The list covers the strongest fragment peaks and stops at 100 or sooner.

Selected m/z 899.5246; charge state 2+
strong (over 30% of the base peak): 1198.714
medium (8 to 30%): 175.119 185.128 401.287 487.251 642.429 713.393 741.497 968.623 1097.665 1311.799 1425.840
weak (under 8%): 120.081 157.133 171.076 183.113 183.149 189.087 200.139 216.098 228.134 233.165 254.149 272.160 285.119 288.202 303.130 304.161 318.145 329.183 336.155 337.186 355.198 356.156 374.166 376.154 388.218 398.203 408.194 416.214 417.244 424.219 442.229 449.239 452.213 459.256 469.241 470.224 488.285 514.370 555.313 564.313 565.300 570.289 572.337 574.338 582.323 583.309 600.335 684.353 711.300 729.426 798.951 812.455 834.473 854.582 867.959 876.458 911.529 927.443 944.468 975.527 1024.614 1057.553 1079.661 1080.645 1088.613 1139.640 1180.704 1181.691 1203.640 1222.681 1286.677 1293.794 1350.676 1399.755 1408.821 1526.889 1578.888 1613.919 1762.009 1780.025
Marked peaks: 175.12: y1, 288.20: y2, 401.29: y3, 514.37: y4, 642.43: y5, 741.50: y6, 854.58: y7, 968.62: y8, 1097.67: y9, 1198.71: y10, 1311.80: y11, 1425.84: y12, 1526.89: y13, 1613.92: y14, 185.13: b2, 272.16: b3, 487.25: b5, 600.34: b6, 944.47: b9, 1057.55: b10, 1079.66: y9-H2O, 1080.65: y9-NH3, 1180.70: y10-H2O, 1181.69: y10-NH3, 1293.79: y11-H2O, 1408.82: y12-NH3, 798.95: y14-NH3++, 834.47: y15-NH3++, 254.15: b3-H2O, 355.20: b4-H2O, 469.24: b5-H2O, 470.22: b5-NH3, 582.32: b6-H2O, 583.31: b6-NH3, 684.35: b7-NH3, 927.44: b9-NH3, 157.13: a2, 459.26: a5, 572.34: a6, 171.08: ST-H2O internal, 189.09: ST internal, 200.14: NI-CO internal, 216.10: TN internal, 228.13: NI internal, 285.12: STN-H2O internal, 303.13: STN internal, 329.18: TNI internal, 374.17: ASTN internal, 416.21: STNI internal
Possible peptides:
1. IASTNITENIVQILLR, 99%
Elemental formula: C79H140N22O25
Mass error: -0.8 ppm
Intensity explained: 75%
Bonds covered: 14 of 15
Source protein: Small ribosomal subunit protein uS8c (rps8, Q3C1M0)
Precursor neutral mass: 1797.035 Da
Stretches of unproven order: I1-A2

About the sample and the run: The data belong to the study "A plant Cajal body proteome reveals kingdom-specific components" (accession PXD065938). The material is from Nicotiana benthamiana. Conditions of this sample: material: leaf nuclear fractions and isolated Cajal bodies; extract: fluorescence-activated sorted nuclei and particles, crosslink reversed; method: label-free, Orbitrap Exploris 480, top20 HCD; pooled peak list. Proteins were digested with trypsin. Multiply charged fragments may be listed at their singly charged m/z, since the data were charge-deconvoluted.